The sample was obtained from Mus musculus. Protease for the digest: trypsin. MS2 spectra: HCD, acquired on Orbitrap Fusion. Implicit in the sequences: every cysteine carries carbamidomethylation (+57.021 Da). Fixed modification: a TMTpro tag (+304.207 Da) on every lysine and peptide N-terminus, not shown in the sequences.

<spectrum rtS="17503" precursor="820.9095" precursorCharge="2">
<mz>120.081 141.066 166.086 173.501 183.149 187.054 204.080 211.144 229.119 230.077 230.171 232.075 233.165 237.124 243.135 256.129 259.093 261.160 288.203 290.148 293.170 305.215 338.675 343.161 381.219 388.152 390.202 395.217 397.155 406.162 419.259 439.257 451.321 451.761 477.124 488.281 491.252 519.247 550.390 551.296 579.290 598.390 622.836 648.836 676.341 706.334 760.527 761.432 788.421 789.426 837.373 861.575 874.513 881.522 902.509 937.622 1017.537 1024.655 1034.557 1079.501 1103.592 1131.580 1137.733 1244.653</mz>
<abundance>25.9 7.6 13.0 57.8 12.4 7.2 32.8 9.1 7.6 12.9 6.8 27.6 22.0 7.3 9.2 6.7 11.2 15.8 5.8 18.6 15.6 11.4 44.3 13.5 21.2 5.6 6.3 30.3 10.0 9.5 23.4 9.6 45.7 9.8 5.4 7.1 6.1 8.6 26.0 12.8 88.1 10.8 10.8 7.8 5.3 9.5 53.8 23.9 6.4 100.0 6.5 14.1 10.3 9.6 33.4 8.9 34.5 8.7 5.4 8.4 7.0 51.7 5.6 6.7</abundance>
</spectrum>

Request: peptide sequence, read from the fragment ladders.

The precursor ion (m/z 820.9095, charge 2+) has a neutral mass of 1639.804 Da.

y ions: C-terminus first, starting mass water plus a proton (19.018):
y1 166.086: +147.068 = F
y2 237.124: +71.038 = A
y3 397.155: +160.031 = C(+57.02)
Gap between the last y ion and the whole peptide (MH+): 1243.66 = residues left unassigned

b ions: N-terminus first, starting mass one proton (1.007):
b1 419.259: +418.252 = N with the terminal +304.21
b2 579.290: +160.031 = C(+57.02)
b3 676.341: +97.051 = P
b4 789.426: +113.085 = L/I
b5 902.509: +113.083 = L/I
b6 1017.537: +115.028 = D
b7 1131.580: +114.043 = N

Across the two ladders, b 1131.580 to the complement of y 397.155: 113.08 = L/I

The spectrum is assigned to NCPLIDNICAF, calculated mass 1639.802 Da. The mass differences alone cannot distinguish L from I.

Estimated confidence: very high
Fragment annotation: y1 at 166.086, y2 at 237.124, y3 at 397.155, b1 at 419.259, b2 at 579.290, b3 at 676.341, b4 at 789.426, b5 at 902.509, b6 at 1017.537, b7 at 1131.580, a2 at 551.296, a4 at 761.432, a5 at 874.513, a7 at 1103.592, int(IDN) at 343.161, int(PLID) at 439.257, F immonium at 120.081, cleaved tag at 305.215